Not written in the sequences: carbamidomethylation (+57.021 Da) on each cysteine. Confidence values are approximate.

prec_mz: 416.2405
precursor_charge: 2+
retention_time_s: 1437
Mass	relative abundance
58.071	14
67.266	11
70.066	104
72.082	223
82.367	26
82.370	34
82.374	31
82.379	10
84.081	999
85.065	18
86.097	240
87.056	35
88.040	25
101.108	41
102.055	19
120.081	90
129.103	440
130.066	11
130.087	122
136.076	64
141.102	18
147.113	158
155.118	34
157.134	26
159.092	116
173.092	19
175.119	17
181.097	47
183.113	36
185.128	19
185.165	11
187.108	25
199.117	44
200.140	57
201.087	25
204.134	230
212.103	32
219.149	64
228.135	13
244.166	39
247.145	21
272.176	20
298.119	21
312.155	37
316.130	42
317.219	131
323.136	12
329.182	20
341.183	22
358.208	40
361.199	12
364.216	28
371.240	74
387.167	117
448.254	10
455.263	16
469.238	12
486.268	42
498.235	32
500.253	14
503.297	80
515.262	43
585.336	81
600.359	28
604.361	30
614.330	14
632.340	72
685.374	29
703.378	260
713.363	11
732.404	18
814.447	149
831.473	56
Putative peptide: KAEWLGK
Confidence: 0.99
PTMs: none | Monoisotopic mass: 830.4650 Da | Precursor mass error: +1.7 ppm | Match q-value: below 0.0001
Peak assignments: [(147.113, "y1+"), (204.134, "y2+"), (317.219, "y3+"), (503.297, "y4+"), (632.340, "y5+"), (703.378, "y6+"), (200.140, "b2+"), (329.182, "b3+"), (515.262, "b4+"), (685.374, "b6+"), (129.103, "y1-H2O+"), (130.087, "y1-NH3+"), (187.108, "y2-NH3+"), (486.268, "y4-NH3+"), (614.330, "y5-H2O+"), (183.113, "b2-NH3+"), (312.155, "b3-NH3+"), (498.235, "b4-NH3+"), (101.108, "a1+"), (831.473, "prec+"), (387.167, "internal-AEW"), (500.253, "internal-AEWL"), (84.081, "imm K-NH3"), (86.097, "imm L/I"), (102.055, "imm E"), (159.092, "imm W")]

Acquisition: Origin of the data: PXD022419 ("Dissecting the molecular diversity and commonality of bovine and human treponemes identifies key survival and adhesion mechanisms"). Recorded for this sample: organism: Treponema phagedenis; material: cell pellet. Digestion: trypsin. Analysis was carried out on Q Exactive.